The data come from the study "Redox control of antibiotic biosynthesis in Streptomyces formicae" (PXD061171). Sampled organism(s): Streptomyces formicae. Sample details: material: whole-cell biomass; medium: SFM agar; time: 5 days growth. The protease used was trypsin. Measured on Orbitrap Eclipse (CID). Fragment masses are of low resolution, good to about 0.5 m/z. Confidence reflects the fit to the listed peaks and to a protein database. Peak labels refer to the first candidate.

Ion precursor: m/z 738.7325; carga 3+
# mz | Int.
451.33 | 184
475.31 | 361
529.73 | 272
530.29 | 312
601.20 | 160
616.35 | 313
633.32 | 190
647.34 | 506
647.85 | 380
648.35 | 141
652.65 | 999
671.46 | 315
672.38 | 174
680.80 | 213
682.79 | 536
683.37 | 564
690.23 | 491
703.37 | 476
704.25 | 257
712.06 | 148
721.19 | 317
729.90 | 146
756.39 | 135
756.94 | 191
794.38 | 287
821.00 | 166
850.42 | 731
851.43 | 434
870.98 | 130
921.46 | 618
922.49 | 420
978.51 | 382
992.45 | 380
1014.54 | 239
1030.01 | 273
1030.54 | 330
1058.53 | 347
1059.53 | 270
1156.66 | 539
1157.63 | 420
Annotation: 703.37 is y7 | 850.42 is y8 | 921.46 is y9 | 1058.53 is y10 | 529.73 is y10(2+) | 601.20 is y12(2+) | 475.31 is b2 | 671.46 is b4 | 1014.54 is b7 | 1156.66 is b9 | 647.34 is b10(2+) | 683.37 is b11(2+) | 756.39 is b12(2+) | 992.45 is b17(2+) | 672.38 is b4+i | 704.25 is y7+i | 851.43 is y8+i | 922.49 is y9+i | 1059.53 is y10+i | 1157.63 is b9+i
Suggested sequence: [+304.2071]-GIPVVEDAAHAFGATLEGR 0.99
Modifications: a TMTpro tag on the N-terminus; Molecular formula: C92[13C]7H157N25[15N]2O30; Error: -0.4 ppm; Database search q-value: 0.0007; Protein: Aminotransferase, DegT family (KY5_6967c, A0A291QKK9); Residues: 487-505; Species: Streptomyces formicae; Order not fixed by the main ion series: G1-I2, P3-V4, V5-D7, G13-E17, G18-R19